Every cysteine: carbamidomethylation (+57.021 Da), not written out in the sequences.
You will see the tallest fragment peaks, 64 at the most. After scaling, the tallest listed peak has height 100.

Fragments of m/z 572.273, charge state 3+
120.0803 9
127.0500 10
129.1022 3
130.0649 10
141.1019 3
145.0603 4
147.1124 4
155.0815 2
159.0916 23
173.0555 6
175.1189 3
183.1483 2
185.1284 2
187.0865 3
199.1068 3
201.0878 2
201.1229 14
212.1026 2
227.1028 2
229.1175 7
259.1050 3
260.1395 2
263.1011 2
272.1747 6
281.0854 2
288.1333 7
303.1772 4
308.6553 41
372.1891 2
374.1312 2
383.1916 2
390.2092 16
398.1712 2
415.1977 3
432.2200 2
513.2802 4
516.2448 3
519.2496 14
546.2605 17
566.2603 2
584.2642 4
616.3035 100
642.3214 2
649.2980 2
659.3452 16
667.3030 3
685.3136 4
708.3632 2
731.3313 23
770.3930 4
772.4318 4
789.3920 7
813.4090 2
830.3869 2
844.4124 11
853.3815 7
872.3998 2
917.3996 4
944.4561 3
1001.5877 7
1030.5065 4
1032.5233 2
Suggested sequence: GDSGGPLTWLDPETNR, secure, 99%
Modified residues: none | Theoretical neutral mass: 1713.7958 Da | Intensity explained: 66% | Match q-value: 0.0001 | Source protein: limulus clotting factor C (NEZAVI_LOCUS14981, A0A9P0MWT7) | Taxon: Nezara viridula | Neutral mass: 1713.797 Da
Assignments: 616.30: y5; 308.66: y5^2+; 731.33: y6; 159.09: imm W; 390.21: y3; 519.25: y4; 201.12: int LD-CO; 844.41: y7; 229.12: int LD; 853.38: b9-H2O; 288.13: int TW; 173.06: b2; 145.06: a2; 685.31: b8; 584.26: b7; 199.11: int PE-CO; 175.12: y1; 667.30: b8-H2O; 516.24: int TWLD; 415.20: int WLD; 155.08: int GP; 212.10: int GGP; 260.14: int TW-CO; 374.13: b5; 227.10: int PE

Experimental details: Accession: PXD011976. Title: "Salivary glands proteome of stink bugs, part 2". Sample origin: Nezara viridula. Sample details: material: salivary glands; sex and stage: mature female; extract: soluble protein extract, trypsin digest. Enzyme: trypsin. Spectrometer: Q Exactive Plus.